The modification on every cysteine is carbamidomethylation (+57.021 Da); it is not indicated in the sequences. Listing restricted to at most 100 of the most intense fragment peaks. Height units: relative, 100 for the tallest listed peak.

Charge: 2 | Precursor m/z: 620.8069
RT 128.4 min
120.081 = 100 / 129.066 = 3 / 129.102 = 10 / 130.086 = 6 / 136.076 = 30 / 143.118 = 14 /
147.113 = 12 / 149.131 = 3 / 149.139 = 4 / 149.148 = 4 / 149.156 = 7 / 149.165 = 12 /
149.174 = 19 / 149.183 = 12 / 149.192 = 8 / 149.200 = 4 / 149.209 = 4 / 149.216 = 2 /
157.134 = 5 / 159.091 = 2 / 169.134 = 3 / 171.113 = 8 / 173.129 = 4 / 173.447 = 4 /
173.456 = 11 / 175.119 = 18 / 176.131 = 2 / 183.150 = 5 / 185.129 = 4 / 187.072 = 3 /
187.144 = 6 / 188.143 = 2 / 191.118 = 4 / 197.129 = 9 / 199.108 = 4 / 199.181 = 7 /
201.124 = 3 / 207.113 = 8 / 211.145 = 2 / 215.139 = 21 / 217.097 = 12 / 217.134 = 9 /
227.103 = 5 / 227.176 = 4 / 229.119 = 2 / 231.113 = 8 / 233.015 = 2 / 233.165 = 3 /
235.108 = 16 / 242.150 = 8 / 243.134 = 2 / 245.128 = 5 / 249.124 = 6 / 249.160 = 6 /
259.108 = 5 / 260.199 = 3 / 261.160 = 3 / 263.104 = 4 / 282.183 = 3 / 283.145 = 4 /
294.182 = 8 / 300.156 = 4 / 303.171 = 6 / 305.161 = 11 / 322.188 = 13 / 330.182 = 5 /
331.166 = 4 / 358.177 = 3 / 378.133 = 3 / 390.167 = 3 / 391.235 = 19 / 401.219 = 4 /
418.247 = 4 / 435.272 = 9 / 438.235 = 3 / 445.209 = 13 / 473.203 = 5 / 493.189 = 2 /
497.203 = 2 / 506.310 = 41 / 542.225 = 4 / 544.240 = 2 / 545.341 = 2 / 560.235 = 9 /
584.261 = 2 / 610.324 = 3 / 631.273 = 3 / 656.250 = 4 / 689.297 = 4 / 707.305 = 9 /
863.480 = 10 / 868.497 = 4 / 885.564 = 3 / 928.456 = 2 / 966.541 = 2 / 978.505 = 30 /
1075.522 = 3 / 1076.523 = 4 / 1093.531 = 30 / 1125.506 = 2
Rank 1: FDDN(-17.03)FIALFR
ID confidence: leaning
Precursor neutral mass: 1239.599 Da
Fragment ions:
120.081 → immonium F
175.119 → y_1
235.108 → a_2
263.104 → b_2
305.161 → y_2-NH3
322.188 → y_2
358.177 → internal N(-17.03)FI
378.133 → b_3
418.247 → y_3-NH3
435.272 → y_3
473.203 → internal DN(-17.03)FI
506.310 → y_4
863.480 → y_7
978.505 → y_8
1075.522 → y_9-H2O
1093.531 → y_9

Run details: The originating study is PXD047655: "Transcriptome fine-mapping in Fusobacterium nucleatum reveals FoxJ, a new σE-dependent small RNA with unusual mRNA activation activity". The material is from Fusobacterium nucleatum subsp. nucleatum ATCC 23726. Gel band excision with in-gel trypsin digestion, or reduction/alkylation, acetone precipitation, Lys-C/trypsin digestion of total protein; nanoLC-MS/MS on Orbitrap Fusion ETD with EASY-nLC 1000; MaxQuant label-free quantification. Protease: trypsin. These are HCD spectra acquired on Orbitrap Fusion.